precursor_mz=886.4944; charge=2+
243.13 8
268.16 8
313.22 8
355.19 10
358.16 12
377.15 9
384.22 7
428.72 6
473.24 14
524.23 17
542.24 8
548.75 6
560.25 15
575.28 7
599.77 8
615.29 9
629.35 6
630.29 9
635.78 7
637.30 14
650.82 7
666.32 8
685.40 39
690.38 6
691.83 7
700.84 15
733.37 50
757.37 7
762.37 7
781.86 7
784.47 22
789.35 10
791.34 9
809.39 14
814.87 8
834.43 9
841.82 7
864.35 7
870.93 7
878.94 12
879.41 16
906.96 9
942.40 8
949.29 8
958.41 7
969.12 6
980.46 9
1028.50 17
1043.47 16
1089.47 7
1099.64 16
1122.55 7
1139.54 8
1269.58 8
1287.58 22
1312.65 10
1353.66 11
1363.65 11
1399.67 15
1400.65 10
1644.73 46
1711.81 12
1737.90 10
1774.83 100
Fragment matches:
* 685.40 = y6
* 784.47 = y7 +V
* 1099.64 = y10 +TIT
* 243.13 = b2 +IE
* 358.16 = b3 +D
* 560.25 = b5 +TT
* 542.24 = b5-H2O
Interpretation: IEDTTLTITVPVVSQR
How sure: 0.90
Modified residues: none
Theoretical neutral mass: 1770.9727 Da
Explained intensity: 14%
Backbone bonds with an ion: 6 of 15
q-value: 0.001
Protein match: Sperm microtubule associated protein 2 (Spmap2, Q9JMB1)
Position in protein: 170-185
Measured neutral mass: 1770.974 Da
Specificity: one end was not made by the enzyme
Order not fixed by the main ion series: I1-E2, T7-T9, P11-R16

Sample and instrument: Sample origin: Mus musculus. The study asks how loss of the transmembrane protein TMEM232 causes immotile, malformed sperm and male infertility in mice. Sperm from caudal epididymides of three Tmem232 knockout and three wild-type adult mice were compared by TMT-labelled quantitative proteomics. Sample details: material: sperm from caudal epididymis; time: 8 weeks old; multiplexed genotypes: Tmem232 knockout and wild type. Cleaved with trypsin. These spectra were measured on timsTOF Pro. Fragment peaks have been charge-reduced to 1+ wherever their charge could be determined.